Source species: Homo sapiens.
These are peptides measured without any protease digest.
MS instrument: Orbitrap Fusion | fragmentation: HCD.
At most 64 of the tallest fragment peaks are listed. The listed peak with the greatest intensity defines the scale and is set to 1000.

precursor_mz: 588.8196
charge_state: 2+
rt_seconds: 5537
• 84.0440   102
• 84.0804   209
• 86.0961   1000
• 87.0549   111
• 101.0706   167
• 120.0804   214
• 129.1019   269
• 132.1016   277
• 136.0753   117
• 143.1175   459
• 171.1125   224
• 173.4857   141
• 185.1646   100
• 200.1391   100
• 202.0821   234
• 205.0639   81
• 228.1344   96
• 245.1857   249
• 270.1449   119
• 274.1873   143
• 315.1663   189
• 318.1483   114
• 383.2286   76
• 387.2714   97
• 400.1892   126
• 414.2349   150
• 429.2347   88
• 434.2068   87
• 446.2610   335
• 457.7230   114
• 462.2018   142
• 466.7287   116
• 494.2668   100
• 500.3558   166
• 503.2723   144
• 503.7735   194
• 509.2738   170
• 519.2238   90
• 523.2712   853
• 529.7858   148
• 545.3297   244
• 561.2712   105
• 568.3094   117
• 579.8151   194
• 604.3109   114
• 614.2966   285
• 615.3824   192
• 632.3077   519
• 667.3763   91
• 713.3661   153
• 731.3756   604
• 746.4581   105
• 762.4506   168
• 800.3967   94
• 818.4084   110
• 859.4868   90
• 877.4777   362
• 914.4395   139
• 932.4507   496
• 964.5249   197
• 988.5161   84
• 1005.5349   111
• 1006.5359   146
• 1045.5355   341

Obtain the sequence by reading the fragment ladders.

Precursor m/z = 588.8196, charge = 2+, neutral mass = 1175.625 Da.

For the y series, read from the C-terminus and start from water plus a proton (19.018):
y1 132.1016: +113.0838 = L/I
y2 245.1857: +113.0841 = L/I
y4 446.2610: +201.0753 = a mass that would fit N + S
y5 545.3297: +99.0687 = V
y? 859.4868: +314.1571 = a mass that would fit K + W, or Q + W
Subtracting the last y ion from MH+: 317.15 = residues left unassigned

The b series is read from the N-terminus and starts from a proton (1.007):
b2 171.1125: +170.1052 = a mass that would fit A + V, or G + L/I
b3 318.1483: +147.0358 = M(+15.99)
b5 462.2018: +144.0535 = a mass that would fit G + S
b6 519.2238: +57.0220 = G
b7 632.3077: +113.0839 = L/I
b8 731.3756: +99.0679 = V
b9 818.4084: +87.0328 = S
b10 932.4507: +114.0423 = N
b11 1045.5355: +113.0848 = L/I
How far from the last b ion to MH+ minus water? 113.09 = L/I

Combined: [gap 170.1052]M[Oxidation][gap 144.0535]GLVSNLL. These steps give only the mass of each gap. L is written for L/I.

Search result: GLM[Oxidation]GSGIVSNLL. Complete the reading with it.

The gap of 170.1052 is GL, calculated 170.106.
The gap of 144.0535 is GS, calculated 144.053.
Whole peptide: calculated 1175.622 Da, measured 1175.625.

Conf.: 0.99
Explained peaks:
ion	m/z
Imm-L/I	86.0961
Imm-N	87.0549
y1	132.1016
a2	143.1175
b2	171.1125
int. NL-CO	200.1391
int. SN	202.0821
int. M[Oxidation]G	205.0639
int. NL	228.1344
y2	245.1857
int. SNL	315.1663
b3	318.1483
int. IVSN	414.2349
y4-NH3	429.2347
a5	434.2068
y4	446.2610
b5	462.2018
b6	519.2238
y5	545.3297
b7-CH4SO	568.3094
prec-H2O++	579.8151
a7	604.3109
b7-H2O	614.2966
b7	632.3077
b8-CH4SO	667.3763
b8-H2O	713.3661
b8	731.3756
b9-H2O	800.3967
b9	818.4084
y9	859.4868
b10-H2O	914.4395
b10	932.4507
y10-H2O	988.5161
b11	1045.5355